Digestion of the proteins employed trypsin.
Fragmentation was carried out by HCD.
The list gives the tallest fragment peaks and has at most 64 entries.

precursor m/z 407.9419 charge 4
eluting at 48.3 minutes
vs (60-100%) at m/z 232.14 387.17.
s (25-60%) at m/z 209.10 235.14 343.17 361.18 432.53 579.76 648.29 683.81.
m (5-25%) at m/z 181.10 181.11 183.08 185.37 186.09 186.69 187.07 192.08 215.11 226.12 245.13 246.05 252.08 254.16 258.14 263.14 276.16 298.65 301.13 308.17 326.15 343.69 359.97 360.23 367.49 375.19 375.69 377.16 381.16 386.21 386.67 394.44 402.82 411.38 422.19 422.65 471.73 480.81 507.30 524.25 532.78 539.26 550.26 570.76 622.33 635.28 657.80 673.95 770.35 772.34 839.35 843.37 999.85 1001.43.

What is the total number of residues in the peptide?
It has 13 residues.

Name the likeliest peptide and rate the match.
YVAHYREEGYEGR
Assignment confidence: 0.99

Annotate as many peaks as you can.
{"y2+": 232.14, "y3+": 361.18, "y3++": 181.10, "y4+": 524.25, "y7+": 839.35, "y9++": 579.76, "y10++": 648.29, "y10+++": 432.53, "y11++": 683.81, "b2+": 263.14, "y2-NH3+": 215.11, "y3-H2O+": 343.17, "y9-H2O++": 570.76, "b2-H2O+": 245.13, "a2+": 235.14, "int. AH-CO": 181.11, "int. EG": 187.07, "int. AH": 209.10, "int. HY": 301.13, "int. VAH": 308.17}